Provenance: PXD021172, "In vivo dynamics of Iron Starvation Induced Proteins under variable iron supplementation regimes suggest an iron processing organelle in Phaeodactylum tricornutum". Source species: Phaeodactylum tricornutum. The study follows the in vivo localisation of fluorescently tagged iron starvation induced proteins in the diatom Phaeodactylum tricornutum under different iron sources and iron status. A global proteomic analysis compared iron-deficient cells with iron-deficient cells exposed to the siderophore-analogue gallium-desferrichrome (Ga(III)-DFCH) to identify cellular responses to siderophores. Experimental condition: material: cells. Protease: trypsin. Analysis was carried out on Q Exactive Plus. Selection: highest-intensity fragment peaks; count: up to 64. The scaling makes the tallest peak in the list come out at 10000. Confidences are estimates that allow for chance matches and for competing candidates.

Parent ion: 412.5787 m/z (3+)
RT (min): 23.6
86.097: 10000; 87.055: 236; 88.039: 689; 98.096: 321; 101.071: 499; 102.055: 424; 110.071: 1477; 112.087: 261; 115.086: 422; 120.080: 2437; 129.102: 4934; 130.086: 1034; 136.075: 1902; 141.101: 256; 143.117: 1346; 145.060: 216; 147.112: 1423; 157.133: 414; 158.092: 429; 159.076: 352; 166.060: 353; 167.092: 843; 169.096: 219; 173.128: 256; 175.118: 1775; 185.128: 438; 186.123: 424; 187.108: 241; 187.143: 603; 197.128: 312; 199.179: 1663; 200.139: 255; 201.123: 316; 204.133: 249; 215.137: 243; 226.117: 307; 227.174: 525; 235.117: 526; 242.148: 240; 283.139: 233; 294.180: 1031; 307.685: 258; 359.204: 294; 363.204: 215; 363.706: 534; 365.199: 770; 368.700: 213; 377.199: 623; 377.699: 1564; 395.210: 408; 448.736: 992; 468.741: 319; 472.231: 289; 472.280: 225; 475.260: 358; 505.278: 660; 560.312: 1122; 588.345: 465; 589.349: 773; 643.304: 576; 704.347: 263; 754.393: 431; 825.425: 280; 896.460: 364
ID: ILIAAH[+57.0215]GNTLR
Probability: 0.75
Neutral mass: 1234.714 Da
Annotation:
86.097: 10000 <imm L/I>; 87.055: 236 <imm N>; 88.039: 689 <?>; 98.096: 321 <?>; 101.071: 499 <?>; 102.055: 424 <?>; 110.071: 1477 <imm H>; 112.087: 261 <imm R-NH3>; 115.086: 422 <?>; 120.080: 2437 <?>; 129.102: 4934 <?>; 130.086: 1034 <?>; 136.075: 1902 <?>; 141.101: 256 <?>; 143.117: 1346 <?>; 145.060: 216 <?>; 147.112: 1423 <?>; 157.133: 414 <internal-IA-CO>; 158.092: 429 <y1-NH3+>; 159.076: 352 <?>; 166.060: 353 <?>; 167.092: 843 <?>; 169.096: 219 <?>; 173.128: 256 <?>; 175.118: 1775 <y1+>; 185.128: 438 <internal-IA>; 186.123: 424 <y3-H2O++>; 187.108: 241 <?>; 187.143: 603 <internal-TL-CO>; 197.128: 312 <internal-TL-H2O>; 199.179: 1663 <a2+>; 200.139: 255 <?>; 201.123: 316 <?>; 204.133: 249 <?>; 215.137: 243 <internal-TL>; 226.117: 307 <?>; 227.174: 525 <b2+>; 235.117: 526 <?>; 242.148: 240 <?>; 283.139: 233 <?>; 294.180: 1031 <?>; 307.685: 258 <?>; 359.204: 294 <?>; 363.204: 215 <?>; 363.706: 534 <?>; 365.199: 770 <?>; 368.700: 213 <?>; 377.199: 623 <?>; 377.699: 1564 <y6++>; 395.210: 408 <?>; 448.736: 992 <y8++>; 468.741: 319 <?>; 472.231: 289 <?>; 472.280: 225 <?>; 475.260: 358 <?>; 505.278: 660 <y9++>; 560.312: 1122 <y5+>; 588.345: 465 <?>; 589.349: 773 <?>; 643.304: 576 <?>; 704.347: 263 <?>; 754.393: 431 <y6+>; 825.425: 280 <y7+>; 896.460: 364 <y8+>